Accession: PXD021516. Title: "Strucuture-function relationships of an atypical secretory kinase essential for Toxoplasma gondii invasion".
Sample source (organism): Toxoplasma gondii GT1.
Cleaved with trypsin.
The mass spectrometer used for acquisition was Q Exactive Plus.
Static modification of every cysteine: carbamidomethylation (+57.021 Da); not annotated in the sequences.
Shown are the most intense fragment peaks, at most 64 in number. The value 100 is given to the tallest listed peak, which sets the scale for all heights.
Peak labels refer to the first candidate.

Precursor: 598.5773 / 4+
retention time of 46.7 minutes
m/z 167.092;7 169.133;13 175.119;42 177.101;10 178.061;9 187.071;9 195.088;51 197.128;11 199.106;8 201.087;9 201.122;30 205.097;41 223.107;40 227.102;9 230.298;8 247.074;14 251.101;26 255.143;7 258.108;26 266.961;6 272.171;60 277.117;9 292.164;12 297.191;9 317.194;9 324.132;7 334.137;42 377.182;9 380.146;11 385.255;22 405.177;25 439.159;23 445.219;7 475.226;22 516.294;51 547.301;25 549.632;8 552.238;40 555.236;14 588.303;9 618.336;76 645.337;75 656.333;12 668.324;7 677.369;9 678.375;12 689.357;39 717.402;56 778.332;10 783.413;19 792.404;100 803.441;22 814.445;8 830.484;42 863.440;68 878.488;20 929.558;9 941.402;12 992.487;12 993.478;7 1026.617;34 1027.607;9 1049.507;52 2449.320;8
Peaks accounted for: y1+ +R = 175.119, y4+ +CVL = 547.301, y5+ +A = 618.336, y6+ +V = 717.402, y7+ +L = 830.484, y8+ +V = 929.558, y9+ +P = 1026.617, b2+ +GH = 195.088, b3+ +E = 324.132, b4+ +D = 439.159, b5+ +L = 552.238, b7+ +PE = 778.332, b8+ +Y = 941.402, b16-H2O++ = 878.488, a2+ = 167.092, internal KPA = 297.191
Proposed sequence: GHEDLPEYKPAKPVLVACVLR
Posterior probability: 99%
Calculated mass: 2390.2780 Da
Precursor mass error: +0.9 ppm
Matched intensity: 31%
Backbone bonds with an ion: 13 of 20
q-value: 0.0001
Protein: Uncharacterized protein (TGGT1_221470, S7UKF9)
Protein positions: 388-408
Species: Toxoplasma gondii